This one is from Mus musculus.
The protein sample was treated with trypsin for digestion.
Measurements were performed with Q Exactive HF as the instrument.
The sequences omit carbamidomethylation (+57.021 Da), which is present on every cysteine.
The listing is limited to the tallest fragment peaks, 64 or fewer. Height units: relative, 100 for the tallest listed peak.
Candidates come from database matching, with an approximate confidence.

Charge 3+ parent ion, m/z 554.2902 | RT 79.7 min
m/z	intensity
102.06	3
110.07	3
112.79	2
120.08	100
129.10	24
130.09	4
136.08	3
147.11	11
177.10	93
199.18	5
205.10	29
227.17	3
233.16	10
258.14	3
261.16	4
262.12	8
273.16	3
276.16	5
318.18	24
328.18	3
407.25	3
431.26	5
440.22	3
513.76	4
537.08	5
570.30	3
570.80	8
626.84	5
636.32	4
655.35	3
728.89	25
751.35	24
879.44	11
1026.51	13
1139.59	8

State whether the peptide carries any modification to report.
No modifications to list.

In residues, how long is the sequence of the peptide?
A total of 15 residues.

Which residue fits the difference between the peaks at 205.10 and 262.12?
Spacing 57.02 -> glycine (G), residue mass 57.02.

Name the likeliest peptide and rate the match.
GFGFILFKDSSSVEK
Certainty: 99%
Also possible: none close

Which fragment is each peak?
102.06 [Imm-E], 120.08 [Imm-F], 129.10 [y1-H2O], 130.09 [y1-NH3], 147.11 [y1], 177.10 [a2], 199.18 [internal-IL-CO], 205.10 [b2], 227.17 [internal-IL], 233.16 [internal-FI-CO], 258.14 [y2-H2O], 261.16 [internal-FI], 262.12 [b3], 276.16 [y2], 318.18 [internal-GFI], 431.26 [internal-GFIL], 440.22 [y8 2+], 513.76 [y9 2+], 570.30 [y10 2+], 626.84 [y11 2+], 636.32 [y6], 728.89 [y13 2+], 751.35 [y7], 879.44 [y8], 1026.51 [y9], 1139.59 [y10]

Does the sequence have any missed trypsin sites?
1 skipped, after K8.